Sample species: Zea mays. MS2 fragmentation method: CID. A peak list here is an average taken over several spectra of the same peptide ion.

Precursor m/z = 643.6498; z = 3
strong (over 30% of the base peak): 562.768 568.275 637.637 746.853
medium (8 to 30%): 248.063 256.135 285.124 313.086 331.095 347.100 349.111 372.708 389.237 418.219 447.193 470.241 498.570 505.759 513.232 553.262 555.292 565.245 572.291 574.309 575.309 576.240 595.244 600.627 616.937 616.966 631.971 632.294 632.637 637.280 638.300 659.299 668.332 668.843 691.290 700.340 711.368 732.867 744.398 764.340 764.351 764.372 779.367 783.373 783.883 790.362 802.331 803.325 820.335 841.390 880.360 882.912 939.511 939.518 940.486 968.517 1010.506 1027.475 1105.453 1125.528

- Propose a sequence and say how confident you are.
  EPHTEPEVADLHGQLEK (99%)

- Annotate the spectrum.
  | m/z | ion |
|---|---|
| 389.237 | y_3 |
| 447.193 | b_4-H2O |
| 470.241 | y_8^2 |
| 505.759 | y_9^2 |
| 555.292 | y_10^2 |
| 568.275 | y_15^3 |
| 574.309 | y_5 |
| 576.240 | b_5-H2O |
| 600.627 | y_16^3 |
| 637.637 | p-H2O^3 |
| 668.332 | y_12^2 |
| 668.843 | y_12^2 13C |
| 691.290 | b_6 |
| 711.368 | y_6 |
| 732.867 | y_13^2 |
| 783.373 | y_14^2 |
| 783.883 | y_14^2 13C |
| 802.331 | b_7-H2O |
| 803.325 | b_7-H2O 13C |
| 820.335 | b_7 |
| 882.912 | b_16-H2O^2 |
| 1010.506 | y_9 |
| 1105.453 | b_10 |